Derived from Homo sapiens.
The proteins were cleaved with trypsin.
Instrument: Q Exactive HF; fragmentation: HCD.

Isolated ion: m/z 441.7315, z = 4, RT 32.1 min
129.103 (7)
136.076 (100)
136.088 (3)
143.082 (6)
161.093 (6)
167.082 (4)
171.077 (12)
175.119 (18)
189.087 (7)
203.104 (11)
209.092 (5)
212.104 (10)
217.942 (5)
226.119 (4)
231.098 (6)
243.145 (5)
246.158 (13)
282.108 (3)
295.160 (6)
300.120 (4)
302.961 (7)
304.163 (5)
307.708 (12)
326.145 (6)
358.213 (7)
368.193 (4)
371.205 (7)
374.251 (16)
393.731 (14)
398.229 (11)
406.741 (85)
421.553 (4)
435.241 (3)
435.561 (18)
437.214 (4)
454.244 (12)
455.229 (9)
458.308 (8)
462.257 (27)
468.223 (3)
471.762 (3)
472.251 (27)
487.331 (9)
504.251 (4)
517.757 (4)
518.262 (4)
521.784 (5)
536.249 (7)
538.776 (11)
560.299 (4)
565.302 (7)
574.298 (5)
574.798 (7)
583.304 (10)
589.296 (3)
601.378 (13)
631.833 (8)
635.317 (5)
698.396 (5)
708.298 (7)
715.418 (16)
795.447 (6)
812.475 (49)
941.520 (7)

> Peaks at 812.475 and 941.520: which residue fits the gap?
The spacing comes out at 129.045. That corresponds to glutamate (E), residue mass 129.043.

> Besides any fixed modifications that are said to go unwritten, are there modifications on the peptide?
No, none.

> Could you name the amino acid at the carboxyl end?
That is arginine (R).

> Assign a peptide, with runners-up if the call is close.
{"NKQTYSTEPNNLKAR": 0.99}

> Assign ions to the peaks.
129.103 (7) n/a
136.076 (100) Y immonium
136.088 (3) n/a
143.082 (6) n/a
161.093 (6) internal-ST-28
167.082 (4) n/a
171.077 (12) internal-ST-18
175.119 (18) y1
189.087 (7) internal-ST
203.104 (11) internal-TE-28
209.092 (5) n/a
212.104 (10) internal-PN
217.942 (5) n/a
226.119 (4) b2-17
231.098 (6) internal-TE
243.145 (5) b2
246.158 (13) y2
282.108 (3) n/a
295.160 (6) n/a
300.120 (4) n/a
302.961 (7) n/a
304.163 (5) n/a
307.708 (12) n/a
326.145 (6) internal-PNN
358.213 (7) y6(2+)
368.193 (4) n/a
371.205 (7) b3
374.251 (16) y3
393.731 (14) n/a
398.229 (11) y7-17(2+)
406.741 (85) y7(2+)
421.553 (4) n/a
435.241 (3) n/a
435.561 (18) n/a
437.214 (4) n/a
454.244 (12) b4-18
455.229 (9) b4-17
458.308 (8) n/a
462.257 (27) y8-18(2+)
468.223 (3) n/a
471.762 (3) n/a
472.251 (27) b4
487.331 (9) y4
504.251 (4) n/a
517.757 (4) n/a
518.262 (4) n/a
521.784 (5) y9(2+)
536.249 (7) n/a
538.776 (11) n/a
560.299 (4) n/a
565.302 (7) y10(2+)
574.298 (5) n/a
574.798 (7) n/a
583.304 (10) n/a
589.296 (3) n/a
601.378 (13) y5
631.833 (8) n/a
635.317 (5) b5
698.396 (5) y6-17
708.298 (7) n/a
715.418 (16) y6
795.447 (6) y7-17
812.475 (49) y7
941.520 (7) y8

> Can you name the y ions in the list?
y1, y2, y3, y4, y5, y6, y7, y8, y9 and y10.

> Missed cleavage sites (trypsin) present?
Missed cleavage count: 2; located after K2 and K13.